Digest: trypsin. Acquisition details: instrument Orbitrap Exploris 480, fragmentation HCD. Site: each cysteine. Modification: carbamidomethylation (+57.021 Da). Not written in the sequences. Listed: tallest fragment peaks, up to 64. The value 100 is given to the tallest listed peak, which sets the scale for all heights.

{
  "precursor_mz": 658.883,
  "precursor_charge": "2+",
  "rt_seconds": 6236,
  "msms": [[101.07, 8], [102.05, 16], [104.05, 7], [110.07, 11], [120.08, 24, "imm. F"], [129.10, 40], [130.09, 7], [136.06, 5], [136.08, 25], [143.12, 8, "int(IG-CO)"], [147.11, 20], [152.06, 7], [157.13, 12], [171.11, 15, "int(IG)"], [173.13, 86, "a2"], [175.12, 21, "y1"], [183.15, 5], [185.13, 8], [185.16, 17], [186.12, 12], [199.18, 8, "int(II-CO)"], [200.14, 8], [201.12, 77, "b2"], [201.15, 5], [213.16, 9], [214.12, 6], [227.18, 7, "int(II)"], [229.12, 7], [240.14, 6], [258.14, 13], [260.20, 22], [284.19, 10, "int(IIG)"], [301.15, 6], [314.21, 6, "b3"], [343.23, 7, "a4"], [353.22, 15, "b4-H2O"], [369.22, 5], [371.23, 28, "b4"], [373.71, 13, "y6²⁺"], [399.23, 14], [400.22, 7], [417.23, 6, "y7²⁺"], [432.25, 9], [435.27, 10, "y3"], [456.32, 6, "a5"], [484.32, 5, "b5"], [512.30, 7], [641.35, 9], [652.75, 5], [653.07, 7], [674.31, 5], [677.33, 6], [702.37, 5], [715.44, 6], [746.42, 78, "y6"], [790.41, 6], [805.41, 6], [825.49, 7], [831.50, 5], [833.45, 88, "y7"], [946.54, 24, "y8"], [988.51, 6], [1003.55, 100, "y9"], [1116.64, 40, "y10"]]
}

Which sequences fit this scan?
#1 SIIGLSPVDFIR (confidence 0.99)